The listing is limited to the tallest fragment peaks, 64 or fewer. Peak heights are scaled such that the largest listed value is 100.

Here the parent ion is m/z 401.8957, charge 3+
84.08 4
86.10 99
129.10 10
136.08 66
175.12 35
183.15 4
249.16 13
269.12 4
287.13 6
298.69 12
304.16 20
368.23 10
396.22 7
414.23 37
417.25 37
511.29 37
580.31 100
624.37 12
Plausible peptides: {"GKLDPIYIER": "99%"}
Modifications: none
Elemental formula: C55H90N14O16
Calculated monoisotopic mass: 1202.6659 Da
Error: -0.5 ppm
Explained intensity: 90%
Cleavages seen: 6 of 9
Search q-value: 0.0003
Protein: UDP-N-acetylmuramate--L-alanine ligase (murC, Q88N75)
Residues: 425-434
Assignments:
580.31	y4
86.10	imm L/I
136.08	imm Y
417.25	y3
511.29	b5
414.23	b4
175.12	y1
304.16	y2
624.37	b6
396.22	parent-NH3^3+
287.13	y2-NH3
84.08	imm K-NH3

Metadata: The specimen is from Pseudomonas putida KT2440. The sample: strain: PaW85 (KT2440 isogenic); material: whole cells; genotype: rluA deletion; medium: M9 glucose + casamino acids; time: mid-log phase. Enzyme used for proteolysis: trypsin. Instrument for these spectra: LTQ Orbitrap XL.